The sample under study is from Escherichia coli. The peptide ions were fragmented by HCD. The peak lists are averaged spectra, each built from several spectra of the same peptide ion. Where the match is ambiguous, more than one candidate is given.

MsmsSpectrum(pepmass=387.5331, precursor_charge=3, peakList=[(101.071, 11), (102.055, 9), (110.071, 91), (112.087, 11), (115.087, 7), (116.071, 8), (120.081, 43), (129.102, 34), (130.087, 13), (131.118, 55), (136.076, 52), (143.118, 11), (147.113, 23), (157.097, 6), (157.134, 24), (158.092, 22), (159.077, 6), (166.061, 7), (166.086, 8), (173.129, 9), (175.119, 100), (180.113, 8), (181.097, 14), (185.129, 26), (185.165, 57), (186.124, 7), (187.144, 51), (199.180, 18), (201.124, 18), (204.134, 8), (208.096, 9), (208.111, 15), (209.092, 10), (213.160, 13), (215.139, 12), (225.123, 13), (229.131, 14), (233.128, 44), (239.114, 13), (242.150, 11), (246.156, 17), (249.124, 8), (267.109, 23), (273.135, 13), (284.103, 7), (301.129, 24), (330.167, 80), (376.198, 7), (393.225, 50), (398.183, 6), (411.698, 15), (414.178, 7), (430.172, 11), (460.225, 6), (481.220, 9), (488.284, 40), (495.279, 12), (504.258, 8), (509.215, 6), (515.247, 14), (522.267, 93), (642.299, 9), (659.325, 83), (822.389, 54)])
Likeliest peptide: IQPYHEFAR - 0.99
Theoretical neutral mass: 1159.5774 Da | Explained intensity: 60% | Backbone bonds with an ion: 7 of 8 | Protein: Flagellar motor switch protein FliM (fliM, P06974) | Species: Escherichia coli | Order not fixed by the main ion series: I1-Q2
Fragment assignments: 101.071 is Imm-Q, 102.055 is Imm-E, 110.071 is Imm-H, 112.087 is Imm-R-NH3, 120.081 is Imm-F, 136.076 is Imm-Y, 158.092 is y1-NH3, 175.119 is y1, 225.123 is b2-NH3, 229.131 is y2-NH3, 239.114 is int. HE-CO, 242.150 is b2, 246.156 is y2, 267.109 is int. HE, 273.135 is int. YH-CO, 301.129 is int. YH, 330.167 is y5++, 376.198 is y3-NH3, 393.225 is y3, 398.183 is int. PYH, 411.698 is y6++, 414.178 is int. HEF, 430.172 is int. YHE, 460.225 is y7++, 504.258 is y4-H2O, 515.247 is y8-H2O++, 522.267 is y4, 642.299 is y5-NH3, 659.325 is y5, 822.389 is y6